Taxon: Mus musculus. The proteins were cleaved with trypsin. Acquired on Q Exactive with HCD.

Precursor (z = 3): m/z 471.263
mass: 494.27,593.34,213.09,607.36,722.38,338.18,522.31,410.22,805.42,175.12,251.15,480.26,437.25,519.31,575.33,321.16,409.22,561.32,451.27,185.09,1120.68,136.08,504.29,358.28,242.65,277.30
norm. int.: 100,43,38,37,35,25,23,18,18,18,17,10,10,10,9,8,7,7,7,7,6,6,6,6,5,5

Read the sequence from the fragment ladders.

With a charge of 3+, the precursor at m/z 471.263 amounts to 1410.767 Da as a neutral molecule.

Series: y; read from: C-terminus; start: water plus a proton (19.018):
y1 175.12: +156.10 = R
y3 437.25: +262.13 = perhaps V + Y (order unknown)
y4 494.27: +57.02 = G
y5 607.36: +113.09 = L/I
y6 722.38: +115.02 = D
End of the y ladder to MH+: 689.39 = an unread stretch

We read the b series from the N-terminus, starting from a proton (1.007):
b2 251.15: +250.14 = perhaps H + L/I (order unknown)
b3 338.18: +87.03 = S
b4 451.27: +113.09 = L/I
b5 522.31: +71.04 = A
b6 593.34: +71.03 = A
b8 805.42: +212.08 = perhaps D + P (order unknown)

Given the precursor mass, the b ion at 593.34 and the y ion at 722.38 break bonds that are 97.06 apart: P

Together the steps give [250.14 Da]SLAAPDLG[262.13 Da]R, with each open stretch written as its mass. Read L as L or I.

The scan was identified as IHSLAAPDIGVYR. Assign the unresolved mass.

The gap of 250.14 is IH, calculated 250.143.
The gap of 262.13 is VY, calculated 262.132.
Calculated mass 1410.762 Da; observed 1410.767 Da.

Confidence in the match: almost certain, 99%
Labelled peaks:
175.12,y1 +R
437.25,y3 +VY
494.27,y4 +G
607.36,y5 +I
722.38,y6 +D
410.22,y7 2+ +P
251.15,b2 +IH
338.18,b3 +S
451.27,b4 +L
522.31,b5 +A
593.34,b6 +A
805.42,b8 +PD
321.16,y2-NH3
504.29,b5-H2O
575.33,b6-H2O
185.09,internal PD-CO
213.09,internal PD
409.22,internal HSLA
136.08,immonium Y